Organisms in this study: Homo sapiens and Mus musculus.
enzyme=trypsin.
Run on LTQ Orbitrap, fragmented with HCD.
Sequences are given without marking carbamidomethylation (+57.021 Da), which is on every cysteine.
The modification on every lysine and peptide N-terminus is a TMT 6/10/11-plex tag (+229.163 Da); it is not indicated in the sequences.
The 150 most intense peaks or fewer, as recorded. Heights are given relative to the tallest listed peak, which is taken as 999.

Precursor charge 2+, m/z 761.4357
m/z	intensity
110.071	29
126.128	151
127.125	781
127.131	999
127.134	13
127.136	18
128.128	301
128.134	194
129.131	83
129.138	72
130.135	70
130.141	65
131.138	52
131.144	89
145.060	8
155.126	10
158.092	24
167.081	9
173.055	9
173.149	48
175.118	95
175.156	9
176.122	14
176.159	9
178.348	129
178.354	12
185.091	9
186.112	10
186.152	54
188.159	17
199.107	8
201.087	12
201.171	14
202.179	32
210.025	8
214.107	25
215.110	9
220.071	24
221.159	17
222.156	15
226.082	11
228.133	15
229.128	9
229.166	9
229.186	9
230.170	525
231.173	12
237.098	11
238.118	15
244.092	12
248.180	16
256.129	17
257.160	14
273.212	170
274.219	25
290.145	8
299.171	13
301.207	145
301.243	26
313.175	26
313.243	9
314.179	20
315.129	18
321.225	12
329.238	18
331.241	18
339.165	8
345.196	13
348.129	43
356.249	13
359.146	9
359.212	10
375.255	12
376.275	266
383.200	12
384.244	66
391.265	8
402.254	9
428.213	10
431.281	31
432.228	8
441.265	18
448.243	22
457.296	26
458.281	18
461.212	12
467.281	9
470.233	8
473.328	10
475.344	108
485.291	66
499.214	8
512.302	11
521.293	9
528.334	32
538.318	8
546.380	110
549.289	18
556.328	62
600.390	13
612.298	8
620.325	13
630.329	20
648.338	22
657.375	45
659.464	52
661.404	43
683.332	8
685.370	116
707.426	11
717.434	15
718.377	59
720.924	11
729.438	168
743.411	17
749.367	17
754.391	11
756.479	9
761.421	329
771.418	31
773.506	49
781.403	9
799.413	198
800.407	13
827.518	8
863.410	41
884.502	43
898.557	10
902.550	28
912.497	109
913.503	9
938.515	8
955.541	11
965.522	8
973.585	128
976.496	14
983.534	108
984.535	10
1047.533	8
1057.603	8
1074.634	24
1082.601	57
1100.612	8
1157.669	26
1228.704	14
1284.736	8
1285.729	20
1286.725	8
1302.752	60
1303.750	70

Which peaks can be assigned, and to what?
127.13 is tag reporter; 127.13 is tag reporter; 230.17 is tag ion; 128.13 is tag reporter; 376.28 is y1; 799.41 is b6-CH4SO; 128.13 is tag reporter; 273.21 is a1; 729.44 is precursor-CH4SO++; 126.13 is tag reporter; 301.21 is b1; 973.59 is y7; 685.37 is b5-CH4SO; 546.38 is y3; 912.50 is b7-CH4SO; 983.53 is b8-CH4SO; 475.34 is y2; 131.14 is tag reporter; 129.13 is tag reporter; 129.14 is tag reporter; 130.14 is tag reporter; 384.24 is b2-CH4SO; 485.29 is b3-CH4SO; 130.14 is tag reporter; 556.33 is b4-CH4SO; 1082.60 is b9-CH4SO; 659.46 is y4; 131.14 is tag reporter; 773.51 is y5; 863.41 is b6; 902.55 is y6; 1157.67 is y9-CH4SO; 1074.63 is y8; 448.24 is b2; 315.13 is internal-AEN; 127.14 is tag reporter; 549.29 is b3; 749.37 is b5; 976.50 is b7; 620.33 is b4; 299.17 is internal-NLA; 127.13 is tag reporter; 231.17 is tag ion 13C; 984.54 is b8-CH4SO 13C; 428.21 is internal-AENL; 521.29 is a3; 756.48 is y5-NH3; 913.50 is b7-CH4SO 13C; 1047.53 is b8; 1057.60 is y8-NH3

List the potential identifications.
{"AM[Oxidation]TAENLAVK": "99%"}

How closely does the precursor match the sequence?
Theoretical m/z 761.4392; mass error -4.6 ppm.

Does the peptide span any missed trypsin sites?
Missed sites: 0.

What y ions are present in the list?
y1, y2, y3, y4, y5, y6, y7 and y8.

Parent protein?
3-ketoacyl-CoA thiolase, mitochondrial (ACAA2, P42765, Homo sapiens), residues 162 to 171.